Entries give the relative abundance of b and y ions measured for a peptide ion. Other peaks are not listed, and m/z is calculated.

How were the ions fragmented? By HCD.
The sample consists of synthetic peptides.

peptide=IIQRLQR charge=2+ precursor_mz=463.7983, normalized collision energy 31
175.119 100 y1
227.175 30 b2
286.685 3 y4++
303.178 11 y2
350.714 17 y5++
355.234 6 b3
376.742 2 b6++
407.256 26 y6++
416.262 26 y3
511.335 20 b4
572.363 3 y4
624.419 12 b5
700.421 11 y5
752.478 61 b6
813.505 3 y6

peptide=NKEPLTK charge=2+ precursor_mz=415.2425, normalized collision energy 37
147.113 80 y1
229.652 3 y4++
243.145 25 b2
248.160 100 y2
358.221 9 y6++
361.245 17 y3
372.188 32 b3
458.297 99 y4
469.241 8 b4
582.325 5 b5
587.340 24 y5
715.435 11 y6

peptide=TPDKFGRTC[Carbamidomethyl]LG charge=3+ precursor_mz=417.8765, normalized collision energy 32
189.123 14 y2
199.108 17 b2
314.135 13 b3
349.154 3 y3
401.714 10 b7++
442.230 8 b4
452.238 8 b8++
469.747 27 y8++
527.261 20 y9++
532.253 58 b9++
575.787 51 y10++
588.795 2 b10++
589.298 6 b5
606.303 4 y5
663.324 63 y6
802.421 3 b7
810.393 100 y7
938.488 30 y8
1053.515 32 y9
1063.499 4 b9

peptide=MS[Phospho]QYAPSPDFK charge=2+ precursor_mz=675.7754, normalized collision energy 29
147.113 5 y1
294.181 21 y2
299.046 2 b2
345.676 2 y6++
409.208 1 y3
427.105 2 b3
506.261 23 y4
590.168 2 b4
593.293 7 y5
690.346 100 y6
761.383 48 y7
924.446 28 y8
1052.505 2 y9

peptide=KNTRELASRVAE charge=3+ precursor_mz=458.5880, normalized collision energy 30
148.060 3 y1
219.098 2 y2
515.786 1 y9++
561.299 6 y5
566.309 16 y10++
613.852 2 b11++
623.331 100 y11++
632.336 6 y6
745.420 2 y7

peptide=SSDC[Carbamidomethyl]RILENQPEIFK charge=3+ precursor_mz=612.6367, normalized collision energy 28
147.113 8 y1
175.071 21 b2
290.098 2 b3
294.181 19 y2
303.619 4 b5++
317.184 15 y5++
360.161 9 b6++
407.265 9 y3
416.703 6 b7++
438.235 2 y7++
481.224 7 b8++
536.308 4 y4
538.245 15 b9++
602.275 16 b10++
606.230 10 b5
633.361 100 y5
693.891 4 y11++
715.322 2 b12++
719.314 20 b6
761.419 5 y6
773.906 21 y12++
831.419 54 y13++
832.398 31 b7
874.935 13 y14++
875.462 29 y7
961.441 19 b8
1004.505 12 y8
1075.484 10 b9
1117.589 3 y9
1203.542 5 b10

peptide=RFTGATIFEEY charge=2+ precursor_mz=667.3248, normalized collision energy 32
182.081 56 y1
311.124 5 y2
374.211 5 b7++
405.224 3 b3
447.745 2 b8++
533.283 8 b5
587.235 2 y4
634.331 39 b6
747.415 100 b7
894.483 53 b8
1023.526 60 b9
1152.568 23 b10

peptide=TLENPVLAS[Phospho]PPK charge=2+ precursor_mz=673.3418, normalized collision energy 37
147.113 26 y1
215.139 63 b2
244.166 23 y2
341.218 100 y3
344.182 13 b3
444.733 8 y8++
458.225 5 b4
508.217 4 y4
579.254 4 y5
692.338 12 y6
888.459 15 y8

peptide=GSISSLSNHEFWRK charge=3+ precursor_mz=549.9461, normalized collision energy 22
145.061 6 b2
258.145 4 b3
345.177 6 b4
508.757 2 y7++
552.273 10 y8++
608.815 10 y9++
652.331 31 y10++
695.847 100 y11++
752.389 17 y12++